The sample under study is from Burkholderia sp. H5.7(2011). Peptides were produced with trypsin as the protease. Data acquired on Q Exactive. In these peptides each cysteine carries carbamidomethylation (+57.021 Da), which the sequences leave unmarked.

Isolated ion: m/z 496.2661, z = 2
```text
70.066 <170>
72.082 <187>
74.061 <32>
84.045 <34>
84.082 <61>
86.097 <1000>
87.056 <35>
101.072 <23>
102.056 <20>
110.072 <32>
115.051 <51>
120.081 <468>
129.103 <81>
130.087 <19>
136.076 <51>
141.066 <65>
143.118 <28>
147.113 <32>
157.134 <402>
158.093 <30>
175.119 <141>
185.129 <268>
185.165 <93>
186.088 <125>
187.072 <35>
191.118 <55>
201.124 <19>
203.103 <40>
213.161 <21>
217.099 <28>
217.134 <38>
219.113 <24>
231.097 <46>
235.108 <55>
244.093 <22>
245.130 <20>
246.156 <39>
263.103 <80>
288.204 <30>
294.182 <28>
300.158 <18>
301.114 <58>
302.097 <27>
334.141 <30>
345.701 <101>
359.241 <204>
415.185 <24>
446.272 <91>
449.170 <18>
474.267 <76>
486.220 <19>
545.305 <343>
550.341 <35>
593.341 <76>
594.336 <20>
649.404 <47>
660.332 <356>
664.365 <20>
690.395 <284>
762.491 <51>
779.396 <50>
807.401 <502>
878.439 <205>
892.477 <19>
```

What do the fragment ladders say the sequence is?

For the precursor at m/z 496.2661 in charge state 2+, the neutral mass is 990.518 Da.

Starting from water plus a proton (19.018), the y series reads from the C-terminus:
y1 175.119: +156.101 = R
y2 246.156: +71.037 = A
y3 359.241: +113.085 = L/I
y4 474.267: +115.026 = D
y5 545.305: +71.038 = A
y6 660.332: +115.027 = D
y7 807.401: +147.069 = F
y8 878.439: +71.038 = A
What remains between the final y ion and the whole peptide (MH+)? 113.09 = L/I

Match = LAFDADLAR, mass (calc.) = 990.513 Da. These steps cannot tell L from I.

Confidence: secure, 99%
Fragment annotation: 175.119: y(1); 246.156: y(2); 359.241: y(3); 474.267: y(4); 545.305: y(5); 660.332: y(6); 807.401: y(7); 878.439: y(8); 185.129: b(2); 158.093: y(1)-NH3; 157.134: a(2); 187.072: int DA; 191.118: int AF-CO; 219.113: int AF; 235.108: int FD-CO; 263.103: int FD; 300.158: int ADL; 302.097: int DAD; 334.141: int AFD; 415.185: int DADL; 449.170: int FDAD; 86.097: imm(L/I); 120.081: imm(F)